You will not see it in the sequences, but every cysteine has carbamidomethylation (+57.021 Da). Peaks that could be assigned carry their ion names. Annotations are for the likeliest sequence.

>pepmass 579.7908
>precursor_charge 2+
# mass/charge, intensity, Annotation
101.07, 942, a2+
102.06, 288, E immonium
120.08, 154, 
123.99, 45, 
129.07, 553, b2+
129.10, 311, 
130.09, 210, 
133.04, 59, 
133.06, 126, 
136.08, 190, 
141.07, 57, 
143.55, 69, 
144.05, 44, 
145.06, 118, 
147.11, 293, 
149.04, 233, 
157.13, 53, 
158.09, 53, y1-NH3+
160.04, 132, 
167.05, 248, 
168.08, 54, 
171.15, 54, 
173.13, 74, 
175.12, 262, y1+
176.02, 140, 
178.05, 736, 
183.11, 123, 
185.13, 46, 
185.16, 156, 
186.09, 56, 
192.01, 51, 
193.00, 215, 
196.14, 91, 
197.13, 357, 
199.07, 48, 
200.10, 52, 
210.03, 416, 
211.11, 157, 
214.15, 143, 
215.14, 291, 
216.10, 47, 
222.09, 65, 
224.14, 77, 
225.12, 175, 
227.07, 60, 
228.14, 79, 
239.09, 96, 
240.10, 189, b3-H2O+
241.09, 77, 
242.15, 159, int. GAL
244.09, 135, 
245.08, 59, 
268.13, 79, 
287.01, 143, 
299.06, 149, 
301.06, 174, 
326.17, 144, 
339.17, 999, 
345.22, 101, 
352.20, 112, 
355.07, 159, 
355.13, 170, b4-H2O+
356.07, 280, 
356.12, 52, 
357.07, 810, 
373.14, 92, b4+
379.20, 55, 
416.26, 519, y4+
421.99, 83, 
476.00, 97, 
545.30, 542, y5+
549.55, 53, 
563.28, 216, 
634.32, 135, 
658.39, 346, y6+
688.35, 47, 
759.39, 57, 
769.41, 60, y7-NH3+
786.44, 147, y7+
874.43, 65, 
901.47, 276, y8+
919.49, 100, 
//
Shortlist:
- GAEDQLEGALR | 0.99
Precursor error: -0.5 ppm | Intensity explained: 30% | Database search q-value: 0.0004 | Order taken from the database: G1-A2, G8-L10

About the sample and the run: The proteins had been digested by trypsin. The mass spectrometer was Orbitrap Fusion. The peak lists were processed by MaxQuant, which moves fragments of known charge to their 1+ m/z.